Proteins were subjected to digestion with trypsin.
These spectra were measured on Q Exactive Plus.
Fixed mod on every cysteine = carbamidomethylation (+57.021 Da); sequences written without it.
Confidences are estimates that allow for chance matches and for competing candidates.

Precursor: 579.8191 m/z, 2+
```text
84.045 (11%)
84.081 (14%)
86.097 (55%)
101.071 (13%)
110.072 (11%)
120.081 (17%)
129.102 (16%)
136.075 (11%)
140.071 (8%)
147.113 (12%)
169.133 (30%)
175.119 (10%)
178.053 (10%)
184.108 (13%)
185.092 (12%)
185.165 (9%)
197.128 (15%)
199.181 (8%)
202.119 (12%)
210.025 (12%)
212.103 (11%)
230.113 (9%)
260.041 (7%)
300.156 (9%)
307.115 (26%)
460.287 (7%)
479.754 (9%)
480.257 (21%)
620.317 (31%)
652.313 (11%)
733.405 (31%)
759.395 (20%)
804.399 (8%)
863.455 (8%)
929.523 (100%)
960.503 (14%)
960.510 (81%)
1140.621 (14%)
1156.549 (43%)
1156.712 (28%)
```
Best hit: QTPVICLTAR
P(correct): 99%
Precursor error: +0.8 ppm
Share of listed intensity explained: 37%
Bond coverage: 5 of 9
Observed mass: 1157.624 Da
Residues whose order the peaks leave open: Q1-T2, P3-V4, L7-A9
Marked peaks: 84.045 [immonium Q-NH3] | 86.097 [immonium L/I] | 101.071 [a1] | 175.119 [y1] | 202.119 [a2] | 212.103 [b2-H2O] | 230.113 [b2] | 460.287 [y4] | 620.317 [y5] | 733.405 [y6] | 929.523 [y8]